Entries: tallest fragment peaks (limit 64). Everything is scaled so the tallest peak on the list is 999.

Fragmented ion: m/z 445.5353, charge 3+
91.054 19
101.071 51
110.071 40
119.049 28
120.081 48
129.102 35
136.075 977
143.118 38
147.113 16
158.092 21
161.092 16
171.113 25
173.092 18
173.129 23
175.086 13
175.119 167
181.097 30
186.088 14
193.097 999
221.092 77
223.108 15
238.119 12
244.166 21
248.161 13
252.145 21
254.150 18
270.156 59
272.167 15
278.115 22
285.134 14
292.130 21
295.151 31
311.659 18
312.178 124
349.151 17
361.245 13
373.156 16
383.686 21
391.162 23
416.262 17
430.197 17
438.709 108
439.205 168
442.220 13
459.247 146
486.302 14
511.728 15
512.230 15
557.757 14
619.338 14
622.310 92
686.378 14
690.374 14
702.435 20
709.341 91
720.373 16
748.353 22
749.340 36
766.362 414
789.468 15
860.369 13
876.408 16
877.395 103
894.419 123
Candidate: GYGYQGSYFHR [99%]
Modifications: none
Formula: C62H79N17O17
Monoisotopic mass: 1333.5840 Da
Precursor error: +0.1 ppm
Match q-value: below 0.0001
From protein: Peptidyl-prolyl cis-trans isomerase (KIW84_064279, A0A9D4WB51)
Neutral mass: 1333.584 Da
Stretches of unproven order: G1-Y2
Labelled peaks:
| m/z | ion |
|---|---|
| 101.07 | imm(Q) |
| 110.07 | imm(H) |
| 120.08 | imm(F) |
| 136.08 | imm(Y) |
| 158.09 | y1-NH3 |
| 175.12 | y1 |
| 186.09 | internal QG |
| 193.10 | a2 |
| 221.09 | b2 |
| 278.12 | b3 |
| 285.13 | internal FH |
| 292.13 | internal YQ |
| 295.15 | y2-NH3 |
| 311.66 | y4^2 |
| 312.18 | y2 |
| 349.15 | internal GYQ |
| 383.69 | y6^2 |
| 438.71 | y7-H2O^2 |
| 439.21 | y7-NH3^2 |
| 442.22 | y3-NH3 |
| 459.25 | y3 |
| 557.76 | y9^2 |
| 622.31 | y4 |
| 709.34 | y5 |
| 748.35 | y6-H2O |
| 749.34 | y6-NH3 |
| 766.36 | y6 |
| 876.41 | y7-H2O |
| 877.40 | y7-NH3 |
| 894.42 | y7 |

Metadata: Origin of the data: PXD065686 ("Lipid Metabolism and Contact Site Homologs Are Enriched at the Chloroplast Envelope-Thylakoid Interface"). Taxon: Lathyrus oleraceus. Sample conditions: material: chloroplast membrane fraction; extract: sucrose gradient membrane fraction, in-gel tryptic digest. Cleavage enzyme: trypsin. Instrument used: Orbitrap Eclipse.